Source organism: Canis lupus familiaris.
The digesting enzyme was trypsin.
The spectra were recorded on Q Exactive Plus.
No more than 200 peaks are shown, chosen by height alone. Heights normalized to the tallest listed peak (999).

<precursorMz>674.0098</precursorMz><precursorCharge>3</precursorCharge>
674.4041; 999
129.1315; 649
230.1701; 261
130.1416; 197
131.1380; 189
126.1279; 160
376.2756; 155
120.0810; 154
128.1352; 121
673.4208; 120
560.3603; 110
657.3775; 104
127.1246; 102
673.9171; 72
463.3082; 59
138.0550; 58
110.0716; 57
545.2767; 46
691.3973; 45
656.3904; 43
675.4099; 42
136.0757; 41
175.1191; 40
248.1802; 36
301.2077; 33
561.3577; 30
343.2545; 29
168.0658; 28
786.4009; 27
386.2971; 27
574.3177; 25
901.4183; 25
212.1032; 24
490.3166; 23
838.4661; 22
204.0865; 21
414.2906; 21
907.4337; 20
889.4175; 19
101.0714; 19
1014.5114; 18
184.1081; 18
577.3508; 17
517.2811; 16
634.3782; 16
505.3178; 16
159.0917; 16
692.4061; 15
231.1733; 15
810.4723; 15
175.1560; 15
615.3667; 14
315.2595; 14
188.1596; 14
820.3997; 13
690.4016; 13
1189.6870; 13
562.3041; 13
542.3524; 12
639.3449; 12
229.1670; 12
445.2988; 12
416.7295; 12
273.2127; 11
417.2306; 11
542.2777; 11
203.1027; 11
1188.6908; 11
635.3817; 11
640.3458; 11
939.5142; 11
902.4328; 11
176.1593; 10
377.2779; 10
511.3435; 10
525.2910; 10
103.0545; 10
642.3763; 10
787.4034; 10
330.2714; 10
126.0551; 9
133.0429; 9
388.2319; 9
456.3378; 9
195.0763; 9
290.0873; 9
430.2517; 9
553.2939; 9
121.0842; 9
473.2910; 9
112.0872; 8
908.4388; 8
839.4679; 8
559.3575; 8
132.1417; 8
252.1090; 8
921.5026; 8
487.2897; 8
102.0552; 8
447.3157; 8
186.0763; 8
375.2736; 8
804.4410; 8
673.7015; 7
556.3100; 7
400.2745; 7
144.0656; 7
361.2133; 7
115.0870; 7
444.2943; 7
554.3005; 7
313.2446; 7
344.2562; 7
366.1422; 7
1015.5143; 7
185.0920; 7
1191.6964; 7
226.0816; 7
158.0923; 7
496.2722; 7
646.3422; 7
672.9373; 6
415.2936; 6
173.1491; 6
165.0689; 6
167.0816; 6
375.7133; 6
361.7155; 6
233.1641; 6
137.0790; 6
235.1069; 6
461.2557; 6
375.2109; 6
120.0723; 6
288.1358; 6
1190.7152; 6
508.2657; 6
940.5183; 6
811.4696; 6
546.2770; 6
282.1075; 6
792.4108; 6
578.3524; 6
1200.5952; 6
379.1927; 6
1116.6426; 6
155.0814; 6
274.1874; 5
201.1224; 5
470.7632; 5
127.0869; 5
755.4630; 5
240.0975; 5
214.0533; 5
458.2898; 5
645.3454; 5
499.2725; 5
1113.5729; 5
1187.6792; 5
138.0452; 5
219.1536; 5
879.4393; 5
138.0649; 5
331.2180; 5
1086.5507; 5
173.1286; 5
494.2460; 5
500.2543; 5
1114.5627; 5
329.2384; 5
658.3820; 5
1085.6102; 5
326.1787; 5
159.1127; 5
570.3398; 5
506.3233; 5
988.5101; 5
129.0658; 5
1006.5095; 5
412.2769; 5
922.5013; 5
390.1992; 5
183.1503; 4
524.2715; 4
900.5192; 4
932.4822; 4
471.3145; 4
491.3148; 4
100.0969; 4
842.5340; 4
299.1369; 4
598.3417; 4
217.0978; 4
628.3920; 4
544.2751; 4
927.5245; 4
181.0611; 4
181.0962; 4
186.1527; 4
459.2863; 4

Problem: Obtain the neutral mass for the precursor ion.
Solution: Applying (m/z − 1.00728) × 3 yields 2019.008 Da.

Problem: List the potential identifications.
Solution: [TMT6plex]-AEDQFSVIDFNHNVR [0.99]

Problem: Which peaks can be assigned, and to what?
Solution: tag reporter at 129.1315; tag ion at 230.1701; tag reporter at 130.1416; tag reporter at 131.1380; tag reporter at 126.1279; immonium F at 120.0810; tag reporter at 128.1352; tag reporter at 127.1246; immonium H at 110.0716; b3 at 545.2767; y1 at 175.1191; b1 at 301.2077; y6 at 786.4009; y7 at 901.4183; b6 at 907.4337; b6-H2O at 889.4175; immonium Q at 101.0714; y8 at 1014.5114; a3 at 517.2811; tag ion+i at 231.1733; b5 at 820.3997; y5 at 639.3449; a1 at 273.2127; y4 at 525.2910; y6+i at 787.4034; y3 at 388.2319; b2 at 430.2517; immonium F+i at 121.0842; immonium R-NH3 at 112.0872; b6+i at 908.4388; tag reporter+i at 132.1417; immonium E at 102.0552; y8+i at 1015.5143; y1-NH3 at 158.0923; y4-NH3 at 508.2657; b3+i at 546.2770; a5 at 792.4108; y10 at 1200.5952; y2 at 274.1874; y9 at 1113.5729; a6 at 879.4393; b7-H2O at 988.5101; b7 at 1006.5095
Apparently also in the isolation window: [TMT6plex]-ALYGGFTM[Oxidation]QNEANK[TMT6plex] (3+, m/z 673.35): y1 at 376.2756; b2 at 414.2906; y2 at 490.3166; y3 at 561.3577; b3 at 577.3508; b4 at 634.3782; y4 at 690.4016; b5 at 691.3973; y5 at 804.4410; b6 at 838.4661; b7 at 939.5142; b8 at 1086.5507